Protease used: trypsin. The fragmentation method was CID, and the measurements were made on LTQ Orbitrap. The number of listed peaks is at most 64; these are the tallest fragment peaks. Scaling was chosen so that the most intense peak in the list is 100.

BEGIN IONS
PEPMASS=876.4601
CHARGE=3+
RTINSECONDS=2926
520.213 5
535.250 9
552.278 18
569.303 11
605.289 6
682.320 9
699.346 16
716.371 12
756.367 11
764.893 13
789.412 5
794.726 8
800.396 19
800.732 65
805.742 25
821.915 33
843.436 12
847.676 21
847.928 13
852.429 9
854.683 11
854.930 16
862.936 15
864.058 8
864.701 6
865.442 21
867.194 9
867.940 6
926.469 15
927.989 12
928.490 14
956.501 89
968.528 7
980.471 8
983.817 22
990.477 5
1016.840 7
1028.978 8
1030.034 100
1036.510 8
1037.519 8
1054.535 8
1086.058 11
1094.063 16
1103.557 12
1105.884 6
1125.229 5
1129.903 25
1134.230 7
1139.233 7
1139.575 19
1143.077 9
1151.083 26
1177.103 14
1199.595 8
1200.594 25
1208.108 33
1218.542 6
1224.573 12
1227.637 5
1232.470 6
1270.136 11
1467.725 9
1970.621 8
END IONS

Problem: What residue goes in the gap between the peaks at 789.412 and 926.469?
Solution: Measured gap 137.057 versus residue mass 137.059: a match to histidine (H).

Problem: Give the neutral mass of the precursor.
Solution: 2626.358 Da; that is (m/z − 1.00728) times 3.

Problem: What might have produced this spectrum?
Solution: VLNNQFGIVNGLMTTVHAITNDQK
How sure: near certain, 99%

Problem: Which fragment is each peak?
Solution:
- 605.289: y5
- 789.412: y7 +AI
- 926.469: y8 +H
- 1227.637: y11 +TTV
- 764.893: y14²⁺ +GLM
- 821.915: y15²⁺ +N
- 927.989: y17²⁺ +IV
- 956.501: y18²⁺ +G
- 1030.034: y19²⁺ +F
- 1094.063: y20²⁺ +Q
- 1151.083: y21²⁺ +N
- 1208.108: y22²⁺ +N
- 805.742: y22³⁺
- 843.436: y23³⁺ +L
- 569.303: b5
- 716.371: b6 +F
- 1177.103: b22²⁺
- 862.936: y16-NH3²⁺
- 1199.595: y22-NH3²⁺
- 552.278: b5-NH3
- 699.346: b6-NH3
- 756.367: b7-NH3
- 968.528: b9-NH3
- 1139.575: b11-NH3
- 928.490: y17²⁺ isotope